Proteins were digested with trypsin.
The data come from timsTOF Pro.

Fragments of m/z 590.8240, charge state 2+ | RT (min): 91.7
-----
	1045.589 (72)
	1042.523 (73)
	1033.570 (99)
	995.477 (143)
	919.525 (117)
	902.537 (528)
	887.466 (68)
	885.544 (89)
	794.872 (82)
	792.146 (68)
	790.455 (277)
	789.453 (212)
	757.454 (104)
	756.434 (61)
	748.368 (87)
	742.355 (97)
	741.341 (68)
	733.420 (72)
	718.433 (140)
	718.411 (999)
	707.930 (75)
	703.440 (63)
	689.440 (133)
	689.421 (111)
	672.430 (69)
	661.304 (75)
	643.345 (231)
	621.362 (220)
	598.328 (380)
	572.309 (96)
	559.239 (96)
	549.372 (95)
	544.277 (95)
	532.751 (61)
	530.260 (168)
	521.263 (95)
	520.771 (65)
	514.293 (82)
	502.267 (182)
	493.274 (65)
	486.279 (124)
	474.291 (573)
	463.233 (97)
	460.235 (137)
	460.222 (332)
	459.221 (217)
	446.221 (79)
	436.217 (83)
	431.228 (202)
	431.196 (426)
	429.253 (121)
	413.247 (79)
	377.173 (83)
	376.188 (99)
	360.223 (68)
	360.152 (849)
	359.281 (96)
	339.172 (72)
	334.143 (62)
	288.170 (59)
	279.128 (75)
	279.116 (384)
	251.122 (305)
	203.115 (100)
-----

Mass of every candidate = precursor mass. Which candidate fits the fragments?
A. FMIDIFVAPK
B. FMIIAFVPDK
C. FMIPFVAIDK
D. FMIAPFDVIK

FMIAPFDVIK, candidate D.

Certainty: secure
Annotation:
m/z 251.122: a2
m/z 279.116: b2
m/z 360.152: int PFD
m/z 459.221: int PFDV
m/z 463.233: b4
m/z 474.291: y4
m/z 572.309: int PFDVI
m/z 621.362: y5
m/z 718.411: y6
m/z 789.453: y7
m/z 902.537: y8
m/z 1033.570: y9